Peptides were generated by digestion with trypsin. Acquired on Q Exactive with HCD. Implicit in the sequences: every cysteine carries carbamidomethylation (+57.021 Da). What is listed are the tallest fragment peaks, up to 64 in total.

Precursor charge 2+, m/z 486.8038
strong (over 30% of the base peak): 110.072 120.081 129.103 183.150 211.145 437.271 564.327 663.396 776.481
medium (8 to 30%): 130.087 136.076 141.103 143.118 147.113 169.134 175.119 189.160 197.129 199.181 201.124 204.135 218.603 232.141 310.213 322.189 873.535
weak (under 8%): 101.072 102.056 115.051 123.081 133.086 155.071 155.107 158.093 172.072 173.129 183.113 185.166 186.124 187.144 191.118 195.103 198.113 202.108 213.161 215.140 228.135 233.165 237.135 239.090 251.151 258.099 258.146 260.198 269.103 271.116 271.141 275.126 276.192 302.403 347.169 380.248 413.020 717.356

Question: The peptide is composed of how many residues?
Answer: Length: 7 residues.

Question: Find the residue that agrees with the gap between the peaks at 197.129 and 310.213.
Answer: Gap 113.084: leucine or isoleucine (L/I), residue mass 113.084.

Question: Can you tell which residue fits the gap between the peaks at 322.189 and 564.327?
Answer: The observed gap, 242.138, agrees with the residue mass of lysine (K) with a diglycine remnant of ubiquitin, 242.138.

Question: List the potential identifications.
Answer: VPIVK[+114.0429]FR
Posterior probability: 0.99

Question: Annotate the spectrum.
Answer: y4 (663.396) | internal PI-CO (183.150) | y6++ (437.271) | y5 (776.481) | F immonium (120.081) | internal PI (211.145) | y3 (564.327) | b2 (197.129) | a2 (169.134) | y1 (175.119) | y6 (873.535) | y2 (322.189) | b3 (310.213) | internal IV-CO (185.166) | y1-NH3 (158.093) | internal IV (213.161)

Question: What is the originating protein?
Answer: Poly(A) RNA polymerase GLD2 (TENT2, Q6PIY7), residues 264 to 270.

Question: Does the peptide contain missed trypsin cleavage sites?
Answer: Missed cleavages: none.

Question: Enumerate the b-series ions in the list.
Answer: b2 and b3.